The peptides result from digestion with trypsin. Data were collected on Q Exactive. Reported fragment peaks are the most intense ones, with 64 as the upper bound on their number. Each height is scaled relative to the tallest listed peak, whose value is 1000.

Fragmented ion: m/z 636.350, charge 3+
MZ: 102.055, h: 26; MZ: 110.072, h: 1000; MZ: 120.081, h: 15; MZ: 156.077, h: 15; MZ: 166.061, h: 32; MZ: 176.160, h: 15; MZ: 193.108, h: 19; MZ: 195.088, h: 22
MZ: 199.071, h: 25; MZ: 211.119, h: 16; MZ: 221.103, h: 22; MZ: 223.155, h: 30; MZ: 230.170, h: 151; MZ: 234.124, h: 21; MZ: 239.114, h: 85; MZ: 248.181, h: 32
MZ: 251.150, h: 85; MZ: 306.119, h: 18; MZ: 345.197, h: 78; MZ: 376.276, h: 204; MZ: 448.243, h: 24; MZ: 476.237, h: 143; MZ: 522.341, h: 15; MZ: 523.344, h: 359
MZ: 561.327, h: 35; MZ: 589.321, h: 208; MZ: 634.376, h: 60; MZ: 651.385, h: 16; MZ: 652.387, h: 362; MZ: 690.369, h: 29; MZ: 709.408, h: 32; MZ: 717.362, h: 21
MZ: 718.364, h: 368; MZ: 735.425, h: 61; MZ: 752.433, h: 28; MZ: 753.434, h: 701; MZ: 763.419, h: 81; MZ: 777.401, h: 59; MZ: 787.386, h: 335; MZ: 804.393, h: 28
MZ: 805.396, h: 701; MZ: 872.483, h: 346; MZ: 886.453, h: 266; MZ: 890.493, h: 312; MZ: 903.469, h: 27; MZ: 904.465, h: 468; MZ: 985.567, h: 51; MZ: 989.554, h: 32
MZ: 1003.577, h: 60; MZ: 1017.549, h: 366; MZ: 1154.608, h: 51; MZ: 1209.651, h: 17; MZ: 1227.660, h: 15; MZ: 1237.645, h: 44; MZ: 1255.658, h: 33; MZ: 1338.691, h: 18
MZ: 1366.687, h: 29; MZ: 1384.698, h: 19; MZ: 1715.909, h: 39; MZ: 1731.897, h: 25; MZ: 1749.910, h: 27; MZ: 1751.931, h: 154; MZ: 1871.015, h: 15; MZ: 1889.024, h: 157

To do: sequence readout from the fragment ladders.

The 3+ precursor ion, m/z 636.350, has neutral mass 1906.028 Da.

y ions, from the C-terminus, starting at water plus a proton (19.018):
y1 376.276: +357.258 = K(+229.16)
y2 523.344: +147.068 = F
y3 652.387: +129.043 = E
y4 753.434: +101.047 = T
y5 890.493: +137.059 = H
y6 1003.577: +113.084 = L/I
Spacing between the final y ion and MH+: 903.46 = a gap that this step does not resolve

b series, N-terminal residue first, counted from a proton (1.007):
b1 345.197: +344.190 = D with the terminal +229.16
b2 476.237: +131.040 = M
b3 589.321: +113.084 = L/I
b4 718.364: +129.043 = E
b5 805.396: +87.032 = S
b6 904.465: +99.069 = V
b7 1017.549: +113.084 = L/I
b8 1154.608: +137.059 = H
b9 1255.658: +101.050 = T
b10 1384.698: +129.040 = E
Step from the final b ion to the whole peptide (MH+ - H2O): 504.33 = a gap consistent with F + K(+229.16)

Matched to [+229.1629]-DMIESVLHTEFK[+229.1629], 1906.028 Da calc. The ladders do not distinguish L from I.

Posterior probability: 0.99
Peak annotations:
y1: 376.276
y2: 523.344
y3: 652.387
y4: 753.434
y5: 890.493
y6: 1003.577
b1: 345.197
b2: 476.237
b3: 589.321
b4: 718.364
b5: 805.396
b6: 904.465
b7: 1017.549
b8: 1154.608
b9: 1255.658
b10: 1384.698
y3-H2O: 634.376
y4-H2O: 735.425
y5-H2O: 872.483
y6-H2O: 985.567
b5-H2O: 787.386
b6-H2O: 886.453
b9-H2O: 1237.645
b10-H2O: 1366.687
a2: 448.243
a3: 561.327
a4: 690.369
a5: 777.401
a7: 989.554
a9: 1227.660
int HT-CO: 211.119
int HT-H2O: 221.103
int LH-CO: 223.155
int HT: 239.114
int LH: 251.150
imm. E: 102.055
imm. H: 110.072
imm. F: 120.081
tag ion: 230.170